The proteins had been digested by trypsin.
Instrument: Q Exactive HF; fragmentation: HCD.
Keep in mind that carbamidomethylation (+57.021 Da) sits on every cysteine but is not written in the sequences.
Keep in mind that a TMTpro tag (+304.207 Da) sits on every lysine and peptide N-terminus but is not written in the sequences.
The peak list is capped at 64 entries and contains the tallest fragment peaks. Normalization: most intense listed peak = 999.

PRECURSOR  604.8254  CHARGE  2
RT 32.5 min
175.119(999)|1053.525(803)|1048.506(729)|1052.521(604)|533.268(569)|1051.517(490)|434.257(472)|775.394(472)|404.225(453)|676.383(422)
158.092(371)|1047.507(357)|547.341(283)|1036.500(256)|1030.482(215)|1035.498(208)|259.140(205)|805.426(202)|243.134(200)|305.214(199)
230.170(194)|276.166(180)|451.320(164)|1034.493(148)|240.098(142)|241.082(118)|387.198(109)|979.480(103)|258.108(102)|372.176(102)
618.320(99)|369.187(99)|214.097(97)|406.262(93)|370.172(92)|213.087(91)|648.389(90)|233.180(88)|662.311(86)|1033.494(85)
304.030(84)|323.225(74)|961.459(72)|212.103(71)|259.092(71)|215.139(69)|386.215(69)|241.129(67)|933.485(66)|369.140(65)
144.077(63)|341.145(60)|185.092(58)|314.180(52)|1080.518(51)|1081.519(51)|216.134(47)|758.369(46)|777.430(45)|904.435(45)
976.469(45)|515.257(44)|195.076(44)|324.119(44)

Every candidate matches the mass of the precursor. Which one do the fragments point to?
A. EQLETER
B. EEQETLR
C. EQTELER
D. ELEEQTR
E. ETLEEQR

D - ELEEQTR.

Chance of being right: 99%
Matched peaks: 158.092 y1-NH3 | 175.119 y1 | 215.139 int LE-CO | 240.098 int EQ-H2O | 241.082 int EE-H2O | 243.134 int LE | 258.108 int EQ | 259.092 int EE | 259.140 y2-NH3 | 276.166 y2 | 305.214 intact tag | 372.176 int LEE | 386.215 y3-H2O | 387.198 y3-NH3 | 404.225 y3 | 406.262 a1 | 434.257 b1 | 515.257 y4-H2O | 533.268 y4 | 547.341 b2 | 648.389 a3 | 662.311 y5 | 676.383 b3 | 758.369 y6-NH3 | 775.394 y6 | 777.430 a4 | 805.426 b4 | 933.485 b5